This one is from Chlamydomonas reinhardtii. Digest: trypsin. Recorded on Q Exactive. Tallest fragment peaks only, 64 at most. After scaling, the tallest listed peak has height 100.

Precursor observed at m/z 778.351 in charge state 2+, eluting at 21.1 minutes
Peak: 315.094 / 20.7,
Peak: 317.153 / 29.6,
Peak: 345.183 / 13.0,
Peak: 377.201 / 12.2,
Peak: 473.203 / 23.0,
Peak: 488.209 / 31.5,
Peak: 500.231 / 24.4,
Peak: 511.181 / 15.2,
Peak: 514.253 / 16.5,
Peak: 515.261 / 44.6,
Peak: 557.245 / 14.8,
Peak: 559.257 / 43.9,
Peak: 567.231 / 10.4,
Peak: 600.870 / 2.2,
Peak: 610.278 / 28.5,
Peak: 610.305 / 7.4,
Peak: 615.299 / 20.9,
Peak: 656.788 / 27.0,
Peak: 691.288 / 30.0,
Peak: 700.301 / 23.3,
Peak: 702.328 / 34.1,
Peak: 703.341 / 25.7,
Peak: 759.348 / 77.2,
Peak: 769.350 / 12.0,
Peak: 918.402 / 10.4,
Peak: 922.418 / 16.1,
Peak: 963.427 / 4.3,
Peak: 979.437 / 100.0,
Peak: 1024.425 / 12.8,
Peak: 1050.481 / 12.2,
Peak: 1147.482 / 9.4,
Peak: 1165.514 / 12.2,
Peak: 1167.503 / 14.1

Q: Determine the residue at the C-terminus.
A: Residue: arginine (R).

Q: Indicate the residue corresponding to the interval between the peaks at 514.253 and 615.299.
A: The gap is 101.046, which matches threonine (T), residue mass 101.048.

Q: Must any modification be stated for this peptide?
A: No, nothing to report.

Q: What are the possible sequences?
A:
1) VGSFDAGYGSTHMAR [99%]

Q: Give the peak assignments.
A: 979.437 -> y9, 759.348 -> y7, 559.257 -> b6-18, 702.328 -> y6, 488.209 -> b5-18, 691.288 -> b14^2, 656.788 -> y12^2, 700.301 -> y13^2, 615.299 -> y5, 514.253 -> y4, 922.418 -> y8, 1024.425 -> b11-18, 377.201 -> y3, 1050.481 -> y10, 1165.514 -> y11, 769.350 -> parent-18^2, 1147.482 -> y11-18

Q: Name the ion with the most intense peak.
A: m/z 979.437 is assigned as y9, that is, the last 9 residues (GYGSTHMAR), charge 1+.